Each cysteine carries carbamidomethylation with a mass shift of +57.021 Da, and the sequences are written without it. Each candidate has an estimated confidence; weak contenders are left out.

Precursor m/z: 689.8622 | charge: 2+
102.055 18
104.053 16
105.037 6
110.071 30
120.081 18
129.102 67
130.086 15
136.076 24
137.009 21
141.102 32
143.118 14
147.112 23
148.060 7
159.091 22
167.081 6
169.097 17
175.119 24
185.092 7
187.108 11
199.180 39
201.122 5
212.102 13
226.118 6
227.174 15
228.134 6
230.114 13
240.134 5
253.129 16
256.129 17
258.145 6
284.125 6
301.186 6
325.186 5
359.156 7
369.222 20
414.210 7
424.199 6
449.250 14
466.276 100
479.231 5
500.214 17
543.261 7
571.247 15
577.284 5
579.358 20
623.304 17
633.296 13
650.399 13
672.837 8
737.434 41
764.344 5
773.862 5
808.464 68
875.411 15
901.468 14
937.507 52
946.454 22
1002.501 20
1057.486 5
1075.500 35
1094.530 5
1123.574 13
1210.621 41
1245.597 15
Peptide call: APSWEASALPPPR
ID confidence: firm, 99%
Also possible: nothing close
Share of listed intensity explained: 51% | Bond coverage: 10 of 12 | Protein: G protein-regulated inducer of neurite outgrowth 1 (GPRIN1, H9FPJ5) | Measured neutral mass: 1377.710 Da
Identified fragments:
mz,ion
175.119,y1
369.222,y3
466.276,y4
579.358,y5
650.399,y6
737.434,y7
808.464,y8
937.507,y9
1123.574,y10
1210.621,y11
169.097,b2
256.129,b3
571.247,b5
449.250,y4-17
424.199,b4-18
141.102,a2
228.134,a3
167.081,internal PS-18
185.092,internal PS
212.102,internal ASA-18
230.114,internal ASA
359.156,internal EASA
500.214,internal PSWE
102.055,imm E
159.091,imm W

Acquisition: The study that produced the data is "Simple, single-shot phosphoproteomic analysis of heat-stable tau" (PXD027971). Species in the dataset: Macaca mulatta and Rattus norvegicus. Experimental condition: material: dorsolateral prefrontal cortex; time: 25.3 years of age; age group: aged; extract: heat-stable fraction, total lysate (unenriched). Protease used: trypsin. Acquisition was done on Q Exactive.